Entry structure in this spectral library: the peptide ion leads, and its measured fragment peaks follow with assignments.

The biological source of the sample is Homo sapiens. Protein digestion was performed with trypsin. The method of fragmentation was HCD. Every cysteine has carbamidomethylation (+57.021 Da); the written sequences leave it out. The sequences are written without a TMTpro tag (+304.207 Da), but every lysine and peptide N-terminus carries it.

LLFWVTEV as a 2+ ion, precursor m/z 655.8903
  110.071/2
  118.086/4 <y1>
  120.081/22 <immonium F>
  136.075/2
  140.070/4
  159.091/69 <immonium W>
  168.065/2
  170.045/2
  173.128/2 <int(VT-CO)>
  183.113/19 <int(VT-H2O)>
  185.092/3
  187.086/10
  201.123/4 <int(VT)>
  203.091/1
  203.102/23 <int(TE-CO)>
  213.087/3 <int(TE-H2O)>
  217.097/1
  227.749/2
  229.118/22 <y2-H2O>
  230.171/3
  231.097/23 <int(TE)>
  233.181/2
  247.129/2 <y2>
  258.160/3
  269.112/2
  305.214/8 <intact tag>
  312.155/2
  334.156/3 <int(FW)>
  348.176/2 <y3>
  352.165/5
  369.191/3
  390.304/11 <a1>
  418.299/40 <b1>
  432.770/2
  451.320/6
  503.388/4 <a2>
  517.367/2
  530.380/2
  531.383/56 <b2>
  538.352/2
  549.340/3
  564.403/1
  646.410/6
  650.456/14 <a3>
  677.448/2
  678.451/100 <b3>
  719.389/2
  735.470/6
  747.471/3
  790.481/3
  806.545/3
  820.544/5
  834.541/4
  836.535/15 <a4>
  864.531/30 <b4>
  963.597/4 <b5>
  1046.635/2 <b6-H2O>
  1098.637/2
  1148.736/2
  1149.732/2
  1150.714/2
  1153.739/1
  1154.757/2
  1155.745/2
Confidence: 0.99

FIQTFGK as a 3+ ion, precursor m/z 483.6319
  110.071/9
  120.081/100 <immonium F>
  136.075/3
  146.060/2
  146.096/2
  167.081/4
  169.133/1
  175.119/2
  177.102/3 <int(FG-CO)>
  185.092/2
  194.092/2
  195.076/3
  203.118/2
  205.097/1 <int(FG)>
  212.103/5
  213.086/2
  221.128/10 <int(TF-CO)>
  227.102/2
  227.757/1
  230.172/6
  232.179/2
  233.182/4
  242.150/2 <int(IQ)>
  249.123/2 <int(TF)>
  283.187/1
  286.154/2
  305.216/17 <intact tag>
  314.149/3
  328.209/1 <y3++>
  335.204/2
  362.236/2
  388.289/4
  388.735/2
  418.299/4
  421.274/1
  424.290/16 <a1>
  439.760/1
  449.268/6
  451.282/3
  451.321/19 <y1>
  452.285/93 <b1>
  487.357/1
  507.339/3
  508.343/78 <y2>
  531.383/2
  532.342/2
  534.360/2
  537.373/9 <a2>
  562.351/2
  564.368/2
  565.368/52 <b2>
  578.330/2
  582.394/6
  644.816/2
  652.366/1
  655.411/19 <y3>
  665.434/4 <a3>
  693.426/24 <b3>
  749.451/1
  750.447/2
  756.458/8 <y4>
  766.476/2 <a4>
  776.464/11 <b4-H2O>
  794.473/5 <b4>
Confidence: 0.99

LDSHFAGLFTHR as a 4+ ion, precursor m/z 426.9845
  110.071/56 <immonium H>
  110.949/1
  116.070/1
  120.075/2
  120.076/2
  120.081/100 <immonium F>
  138.698/1
  143.118/3
  156.076/2
  156.592/5 <y2++>
  157.108/2 <y1-H2O>
  175.119/26 <y1>
  176.589/1
  191.117/3 <int(FA-CO)>
  195.088/2
  197.103/2 <int(SH-CO)>
  207.116/3 <y3++>
  210.509/1
  219.113/2 <int(FA)>
  225.098/4 <int(SH)>
  227.754/6
  239.114/4 <int(TH)>
  252.145/2
  276.133/3 <int(FAG)>
  278.124/2
  295.150/7 <y2-NH3>
  312.178/13 <y2>
  353.193/1
  356.210/3
  365.215/29
  369.198/3
  370.207/6 <b4-H2O++>
  372.166/2 <int(SHF)>
  376.252/1
  379.213/38 <b4++>
  395.215/2 <y3-H2O>
  396.198/2 <y3-NH3>
  413.225/31 <y3>
  418.300/3 <b1>
  438.749/4
  441.187/1
  452.747/18 <b5++>
  479.261/2 <b6-H2O++>
  480.345/1
  488.266/11 <b6++>
  505.333/2 <a2>
  516.775/19 <b7++>
  533.327/18 <b2>
  542.280/2 <y4-H2O>
  559.320/2
  559.829/2
  560.294/13 <y4>
  602.351/2 <b3-H2O>
  618.421/3
  620.358/26 <b3>
  621.762/1
  729.423/3 <a4>
  730.399/6 <y6>
  739.404/2 <b4-H2O>
  757.415/9 <b4>
  801.436/5 <y7>
  948.500/2 <y8>
  1165.804/2
  1604.798/2
Confidence: 0.99